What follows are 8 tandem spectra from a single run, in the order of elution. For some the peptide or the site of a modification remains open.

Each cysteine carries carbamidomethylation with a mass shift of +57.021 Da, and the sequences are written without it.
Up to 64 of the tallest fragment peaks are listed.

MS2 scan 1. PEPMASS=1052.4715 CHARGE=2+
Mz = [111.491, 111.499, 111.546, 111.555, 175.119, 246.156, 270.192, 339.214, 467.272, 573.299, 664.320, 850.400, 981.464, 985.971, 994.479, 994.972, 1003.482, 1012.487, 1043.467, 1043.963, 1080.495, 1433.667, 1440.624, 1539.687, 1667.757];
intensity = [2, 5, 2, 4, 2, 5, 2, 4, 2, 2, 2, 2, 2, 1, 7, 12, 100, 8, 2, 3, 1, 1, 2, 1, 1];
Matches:
1. RIS(+79.97)QVSSGETEYNPTEAR | high, 99%
Precursor error: +0.7 ppm | Backbone bonds with an ion: 9 of 17 | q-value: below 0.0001 | Taxon: Homo sapiens | Precursor neutral mass: 2102.928 Da
Interpreted peaks:
175.12,y1
246.16,y2
270.19,b2
339.21,b3-H3PO4
467.27,b4-H3PO4
573.30,y5
664.32,b5
850.40,y7
1003.48,parent-H3PO4^2+
1043.47,parent-H2O^2+
1043.96,parent-NH3^2+
1080.50,y9
1433.67,b13-H3PO4
1440.62,y13
1539.69,y14
1667.76,y15

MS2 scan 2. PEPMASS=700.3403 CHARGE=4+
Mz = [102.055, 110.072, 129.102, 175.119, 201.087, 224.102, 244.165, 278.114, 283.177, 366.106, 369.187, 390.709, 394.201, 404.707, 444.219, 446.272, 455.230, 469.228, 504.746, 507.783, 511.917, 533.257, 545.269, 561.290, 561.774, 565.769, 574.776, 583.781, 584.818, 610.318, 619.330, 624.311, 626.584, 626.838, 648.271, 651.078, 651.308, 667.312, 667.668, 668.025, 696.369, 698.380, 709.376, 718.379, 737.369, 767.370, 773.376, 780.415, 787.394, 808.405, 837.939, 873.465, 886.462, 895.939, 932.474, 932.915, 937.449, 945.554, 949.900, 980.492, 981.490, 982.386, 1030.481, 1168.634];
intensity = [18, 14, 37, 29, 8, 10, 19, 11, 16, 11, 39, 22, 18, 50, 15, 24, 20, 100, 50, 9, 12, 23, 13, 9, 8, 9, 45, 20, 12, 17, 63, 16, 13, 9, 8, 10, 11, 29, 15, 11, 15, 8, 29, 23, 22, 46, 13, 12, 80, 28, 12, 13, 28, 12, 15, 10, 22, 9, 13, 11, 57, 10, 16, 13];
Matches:
1. HRELSGGAEAGTVPTS(+79.97)PGKVPEDSLAR | fairly high, 95%
Precursor error: -2.7 ppm | Backbone bonds with an ion: 13 of 26 | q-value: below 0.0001 | Precursor neutral mass: 2797.332 Da
Interpreted peaks:
102.06,imm E
110.07,imm H
175.12,y1
201.09,internal AE
283.18,internal PGK
366.11,internal PTS(+79.97)
369.19,b7^2+
394.20,y7^2+
404.71,b8^2+
446.27,y4
469.23,b9^2+
504.75,b10^2+
507.78,y9^2+
511.92,y14^3+
533.26,b11^2+
574.78,b12-H2O^2+
583.78,b12^2+
584.82,y11^2+
619.33,y12-H3PO4^2+
624.31,b13-H2O^2+
648.27,internal PTS(+79.97)PGK
709.38,a7
718.38,y14-H3PO4^2+
737.37,b7
767.37,y14^2+
780.42,a8
787.39,y7
808.41,b8
886.46,y8
895.94,y17^2+
937.45,b9
1168.63,y11

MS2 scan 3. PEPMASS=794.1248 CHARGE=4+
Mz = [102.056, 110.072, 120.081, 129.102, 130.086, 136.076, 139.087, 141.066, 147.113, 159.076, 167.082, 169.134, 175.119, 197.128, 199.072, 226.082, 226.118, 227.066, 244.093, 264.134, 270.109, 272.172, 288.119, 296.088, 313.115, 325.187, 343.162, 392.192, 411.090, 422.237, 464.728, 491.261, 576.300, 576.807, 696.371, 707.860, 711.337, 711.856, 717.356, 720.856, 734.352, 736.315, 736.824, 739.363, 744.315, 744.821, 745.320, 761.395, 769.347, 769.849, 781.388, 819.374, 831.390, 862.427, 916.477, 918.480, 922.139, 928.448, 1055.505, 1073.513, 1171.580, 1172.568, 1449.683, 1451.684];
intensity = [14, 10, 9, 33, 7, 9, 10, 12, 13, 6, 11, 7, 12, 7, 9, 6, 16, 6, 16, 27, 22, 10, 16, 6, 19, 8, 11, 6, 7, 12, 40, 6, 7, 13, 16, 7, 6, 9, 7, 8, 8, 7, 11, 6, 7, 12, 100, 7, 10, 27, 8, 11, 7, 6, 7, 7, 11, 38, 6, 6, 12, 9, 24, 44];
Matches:
1. NES(+79.97)PPQVPVYNNSHKDVFLPNSAHSTSK | fairly high, 90%
Precursor error: +2.7 ppm | Backbone bonds with an ion: 8 of 27 | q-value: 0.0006 | Taxon: Homo sapiens | Precursor neutral mass: 3172.470 Da
Interpreted peaks:
102.06,imm E
110.07,imm H
120.08,imm F
129.10,y1-H2O
130.09,y1-NH3
136.08,imm Y
147.11,y1
226.08,b2-H2O
227.07,b2-NH3
244.09,b2
313.12,b3-H3PO4
325.19,internal PQV
411.09,b3
422.24,internal PPQV
464.73,y9^2+
717.36,y7
734.35,b7-H3PO4
781.39,y21^3+
831.39,y8
928.45,y9
1073.51,y19^2+
1171.58,y21^2+

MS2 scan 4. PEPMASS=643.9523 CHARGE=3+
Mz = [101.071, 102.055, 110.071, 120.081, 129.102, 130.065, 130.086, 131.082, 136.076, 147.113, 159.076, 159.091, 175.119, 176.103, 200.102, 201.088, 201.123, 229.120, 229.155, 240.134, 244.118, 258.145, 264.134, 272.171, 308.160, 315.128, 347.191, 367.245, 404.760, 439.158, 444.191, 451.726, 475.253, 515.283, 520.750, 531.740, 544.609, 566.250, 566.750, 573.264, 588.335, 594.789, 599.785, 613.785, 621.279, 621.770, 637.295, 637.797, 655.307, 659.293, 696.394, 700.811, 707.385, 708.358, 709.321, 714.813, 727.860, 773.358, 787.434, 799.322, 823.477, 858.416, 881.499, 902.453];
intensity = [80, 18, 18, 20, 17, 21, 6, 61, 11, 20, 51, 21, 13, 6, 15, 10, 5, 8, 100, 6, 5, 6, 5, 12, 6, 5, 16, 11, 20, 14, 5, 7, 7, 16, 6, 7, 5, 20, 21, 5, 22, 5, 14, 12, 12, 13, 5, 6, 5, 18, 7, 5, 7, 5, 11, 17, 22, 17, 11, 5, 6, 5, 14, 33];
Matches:
1. QYTS(+79.97)PEEIDAQLQAEK | medium, 65%
2. QY(+79.97)TSPEEIDAQLQAEK | very low, 20%
3. QYT(+79.97)SPEEIDAQLQAEK | very low, 5%
Taxon: Homo sapiens | Precursor neutral mass: 1928.835 Da
Interpreted peaks for the leading candidate:
101.07,a1
102.06,imm E
129.10,y1-H2O
130.09,y1-NH3
136.08,imm Y
147.11,y1
229.12,y4-H2O^2+
258.15,y2-H2O
264.13,a2
315.13,internal DAQ
347.19,y3
451.73,y8^2+
475.25,y4
588.34,y5
787.43,y7
902.45,y8

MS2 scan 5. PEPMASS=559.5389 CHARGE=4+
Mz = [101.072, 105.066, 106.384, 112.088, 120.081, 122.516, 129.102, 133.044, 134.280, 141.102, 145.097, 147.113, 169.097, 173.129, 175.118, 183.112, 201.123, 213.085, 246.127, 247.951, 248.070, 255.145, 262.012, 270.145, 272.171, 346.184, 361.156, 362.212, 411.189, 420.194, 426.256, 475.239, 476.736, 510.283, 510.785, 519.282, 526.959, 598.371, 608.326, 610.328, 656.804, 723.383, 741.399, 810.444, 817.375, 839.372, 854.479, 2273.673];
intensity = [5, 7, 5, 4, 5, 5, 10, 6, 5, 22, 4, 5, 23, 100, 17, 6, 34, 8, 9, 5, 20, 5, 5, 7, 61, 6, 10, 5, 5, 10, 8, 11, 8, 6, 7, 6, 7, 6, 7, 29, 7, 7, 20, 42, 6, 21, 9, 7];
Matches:
1. SLLRQPDISCILGTGGKS(+79.97)PR | fairly high, 85%
2. SLLRQPDISCILGT(+79.97)GGKSPR | very low, 5%
Precursor error: +1.0 ppm | Backbone bonds with an ion: 8 of 19 | Taxon: Homo sapiens | Precursor neutral mass: 2234.126 Da
Interpreted peaks for the leading candidate:
101.07,imm Q
133.04,imm C(cam)
173.13,a2
175.12,y1
183.11,b2-H2O
201.12,b2
213.09,internal PD
248.07,internal SC
255.15,y2-NH3
272.17,y2
361.16,internal ISC
411.19,y8-H2O^2+
420.19,y8^2+
476.74,y9^2+
598.37,b5
656.80,y12^2+
741.40,y8-H3PO4
810.44,b7
839.37,y8
854.48,y9-H3PO4

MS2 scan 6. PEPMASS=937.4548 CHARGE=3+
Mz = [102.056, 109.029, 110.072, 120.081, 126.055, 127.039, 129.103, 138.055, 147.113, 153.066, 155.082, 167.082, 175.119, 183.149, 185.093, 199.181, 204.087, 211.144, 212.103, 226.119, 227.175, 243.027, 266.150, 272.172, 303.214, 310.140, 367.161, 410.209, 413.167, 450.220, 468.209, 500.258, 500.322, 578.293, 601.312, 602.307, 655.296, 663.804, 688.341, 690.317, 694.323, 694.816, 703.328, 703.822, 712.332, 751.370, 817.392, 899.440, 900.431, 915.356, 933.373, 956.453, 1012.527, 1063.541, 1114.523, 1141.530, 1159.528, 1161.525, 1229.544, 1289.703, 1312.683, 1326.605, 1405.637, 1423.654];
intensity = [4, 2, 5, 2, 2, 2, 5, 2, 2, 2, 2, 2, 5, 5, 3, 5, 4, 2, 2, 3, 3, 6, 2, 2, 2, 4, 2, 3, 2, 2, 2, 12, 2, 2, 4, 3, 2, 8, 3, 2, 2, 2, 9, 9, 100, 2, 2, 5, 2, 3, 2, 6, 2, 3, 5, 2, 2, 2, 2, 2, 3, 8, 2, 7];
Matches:
1. LIPSVGS(+79.97)PASSTPLPPDGTGPNSTPNNR | low, 50%
2. LIPS(+79.97)VGSPASSTPLPPDGTGPNSTPNNR | very low, 10%
3. LIPSVGSPASST(+79.97)PLPPDGTGPNSTPNNR | very low, 10%
4. LIPSVGSPAS(+79.97)STPLPPDGTGPNSTPNNR | very low, 10%
Precursor neutral mass: 2809.343 Da
Interpreted peaks for the leading candidate:
155.08,internal GP
167.08,internal PS-H2O
175.12,y1
183.15,internal IP-CO
185.09,internal PS
199.18,a2
211.14,internal IP
212.10,internal PN
227.18,b2
310.14,internal PPD
367.16,internal PPDG
450.22,y8^2+
468.21,internal PPDGT
500.26,y4
601.31,y5
655.30,y13-NH3^2+
663.80,y13^2+
688.34,y6
703.33,y14-H2O^2+
703.82,y14-NH3^2+
712.33,y14^2+
817.39,y16^2+
899.44,y8
956.45,y9
1114.52,y11
1159.53,b12-H2O
1229.54,y12
1289.70,b14-H3PO4
1326.61,y13
1405.64,y14-H2O
1423.65,y14

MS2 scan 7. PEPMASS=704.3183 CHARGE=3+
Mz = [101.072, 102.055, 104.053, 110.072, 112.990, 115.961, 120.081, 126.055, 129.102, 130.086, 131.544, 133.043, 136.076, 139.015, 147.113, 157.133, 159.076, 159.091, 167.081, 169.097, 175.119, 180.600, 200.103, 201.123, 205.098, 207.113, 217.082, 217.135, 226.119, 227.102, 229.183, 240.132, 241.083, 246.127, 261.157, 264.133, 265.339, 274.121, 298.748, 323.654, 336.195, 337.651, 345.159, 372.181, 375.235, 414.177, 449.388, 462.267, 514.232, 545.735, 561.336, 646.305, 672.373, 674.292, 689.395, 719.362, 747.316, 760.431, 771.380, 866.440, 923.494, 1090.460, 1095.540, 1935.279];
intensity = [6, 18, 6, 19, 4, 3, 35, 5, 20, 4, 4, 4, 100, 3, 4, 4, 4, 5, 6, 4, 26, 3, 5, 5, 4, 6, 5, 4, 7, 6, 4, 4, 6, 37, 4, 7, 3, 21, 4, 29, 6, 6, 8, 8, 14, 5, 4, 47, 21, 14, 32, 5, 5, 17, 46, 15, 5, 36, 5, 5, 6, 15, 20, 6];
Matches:
1. CIAYS(+79.97)PPFGDYAQVSSLR | high, 99%
Precursor error: +4.7 ppm | Backbone bonds with an ion: 10 of 17 | Taxon: Homo sapiens | Precursor neutral mass: 2109.933 Da
Interpreted peaks:
101.07,imm Q
120.08,imm F
133.04,a1
136.08,imm Y
175.12,y1
200.10,internal AQ
201.12,internal SL
205.10,internal FG
246.13,a2
274.12,b2
336.20,y6-H2O^2+
345.16,b3
375.24,y3
462.27,y4
514.23,internal PPFGD
561.34,y5
672.37,y6-NH3
674.29,b6-H3PO4
689.40,y6
760.43,y7
923.49,y8
1090.46,b10-H3PO4
1095.54,y10

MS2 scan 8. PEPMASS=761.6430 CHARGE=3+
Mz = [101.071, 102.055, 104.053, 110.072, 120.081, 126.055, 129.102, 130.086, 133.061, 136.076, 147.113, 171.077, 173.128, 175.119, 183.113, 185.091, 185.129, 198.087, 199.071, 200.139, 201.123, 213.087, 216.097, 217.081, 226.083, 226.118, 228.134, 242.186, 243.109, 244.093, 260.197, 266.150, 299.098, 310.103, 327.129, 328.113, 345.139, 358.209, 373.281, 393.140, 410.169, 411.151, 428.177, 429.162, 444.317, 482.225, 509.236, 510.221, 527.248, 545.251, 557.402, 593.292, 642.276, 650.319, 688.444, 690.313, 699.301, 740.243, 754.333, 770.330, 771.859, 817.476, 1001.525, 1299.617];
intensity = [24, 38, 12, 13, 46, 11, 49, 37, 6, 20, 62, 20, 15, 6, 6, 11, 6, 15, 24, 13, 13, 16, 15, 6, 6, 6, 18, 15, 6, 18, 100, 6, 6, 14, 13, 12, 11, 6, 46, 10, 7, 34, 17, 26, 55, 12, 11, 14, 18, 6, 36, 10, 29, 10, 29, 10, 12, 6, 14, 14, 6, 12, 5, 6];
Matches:
1. QSETVDQNS(+79.97)DS(+79.97)DEMLAILK | fairly high, 90%
2. QSET(+79.97)VDQNSDS(+79.97)DEMLAILK | very low, 5%
Precursor error: +0.4 ppm | Backbone bonds with an ion: 10 of 18 | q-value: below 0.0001 | Taxon: Homo sapiens | Precursor neutral mass: 2281.907 Da
Interpreted peaks for the leading candidate:
101.07,a1
102.06,imm E
104.05,imm M
129.10,y1-H2O
130.09,y1-NH3
147.11,y1
173.13,internal TV-CO
183.11,internal TV-H2O
185.13,internal LA
198.09,b2-H2O
199.07,b2-NH3
201.12,internal TV
216.10,b2
217.08,internal SE
242.19,y2-H2O
243.11,internal QN
244.09,internal DQ
260.20,y2
327.13,b3-H2O
328.11,b3-NH3
345.14,b3
373.28,y3
428.18,b4-H2O
429.16,b4-NH3
444.32,y4
527.25,b5-H2O
545.25,b5
557.40,y5
642.28,b6-H2O
688.44,y6
699.30,y12-H3PO4^2+
770.33,b7-H2O
817.48,y7
1001.53,y9-H3PO4

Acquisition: The sample was sourced from Homo sapiens. Peptides were generated by digestion with trypsin. Spectra from Q Exactive Plus, fragmentation method HCD.